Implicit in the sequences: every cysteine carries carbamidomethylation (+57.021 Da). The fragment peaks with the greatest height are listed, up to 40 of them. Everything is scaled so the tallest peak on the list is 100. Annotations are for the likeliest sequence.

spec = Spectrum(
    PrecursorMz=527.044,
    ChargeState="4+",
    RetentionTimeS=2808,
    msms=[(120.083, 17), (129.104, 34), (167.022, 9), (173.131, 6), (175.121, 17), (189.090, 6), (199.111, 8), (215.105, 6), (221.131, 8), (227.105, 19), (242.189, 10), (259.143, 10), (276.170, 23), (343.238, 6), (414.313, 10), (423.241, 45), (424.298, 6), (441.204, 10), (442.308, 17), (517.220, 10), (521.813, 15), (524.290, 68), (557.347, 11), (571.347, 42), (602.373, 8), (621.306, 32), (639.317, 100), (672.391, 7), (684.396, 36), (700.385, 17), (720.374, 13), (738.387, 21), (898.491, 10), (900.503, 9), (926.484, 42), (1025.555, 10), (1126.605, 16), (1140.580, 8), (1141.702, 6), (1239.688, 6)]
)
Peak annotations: 120.083 Imm-F | 175.121 y1+ | 199.111 int PE-CO | 215.105 int VD | 227.105 int PE | 242.189 b2+ | 259.143 y2-NH3+ | 276.170 y2+ | 343.238 b3+ | 414.313 a4+ | 423.241 y3+ | 424.298 b4-H2O+ | 441.204 int PEVD | 442.308 b4+ | 521.813 b9++ | 524.290 y4+ | 571.347 b10++ | 621.306 y5-H2O+ | 639.317 y5+ | 684.396 b12++ | 700.385 int PAERFV | 720.374 y6-H2O+ | 738.387 y6+
Sequence: KLTVPAERFVPEVDTFTR
Assignment confidence: 99%
Alternatives: none close
PTMs: none
Theoretical neutral mass: 2104.1317 Da
Organism: Homo sapiens
Precursor neutral mass: 2104.147 Da
Order not fixed by the main ion series: K1-L2, P5-F9, P11-E12

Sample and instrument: The sample is from Homo sapiens. The protease here was trypsin. Ion dissociation was performed by HCD.